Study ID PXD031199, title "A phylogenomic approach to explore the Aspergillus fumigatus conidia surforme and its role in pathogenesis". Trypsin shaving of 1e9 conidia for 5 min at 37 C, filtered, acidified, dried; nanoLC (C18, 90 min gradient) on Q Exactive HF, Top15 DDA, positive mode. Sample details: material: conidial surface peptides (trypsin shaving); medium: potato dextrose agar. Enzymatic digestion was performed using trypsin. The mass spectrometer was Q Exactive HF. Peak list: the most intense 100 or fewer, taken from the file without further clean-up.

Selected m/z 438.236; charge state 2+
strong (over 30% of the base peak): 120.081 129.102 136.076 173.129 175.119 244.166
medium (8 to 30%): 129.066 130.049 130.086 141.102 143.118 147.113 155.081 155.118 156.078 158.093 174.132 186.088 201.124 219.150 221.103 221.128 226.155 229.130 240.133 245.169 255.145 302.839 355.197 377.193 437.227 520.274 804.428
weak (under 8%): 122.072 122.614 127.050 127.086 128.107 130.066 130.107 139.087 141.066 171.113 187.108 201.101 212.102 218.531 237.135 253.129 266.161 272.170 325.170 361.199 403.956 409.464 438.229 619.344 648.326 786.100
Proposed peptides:
1. AGGAVFEPK: 99%
Elemental formula: C40H62N10O12; Bond coverage: 7 of 8; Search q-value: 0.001
Interpreted peaks:
120.081 → imm(F)
129.066 → b2
129.102 → y1-H2O
130.086 → y1-NH3
147.113 → y1
158.093 → a3
186.088 → b3
226.155 → y2-H2O
244.166 → y2
245.169 → y2 13C
355.197 → y3-H2O
520.274 → y4
619.344 → y5
804.428 → y8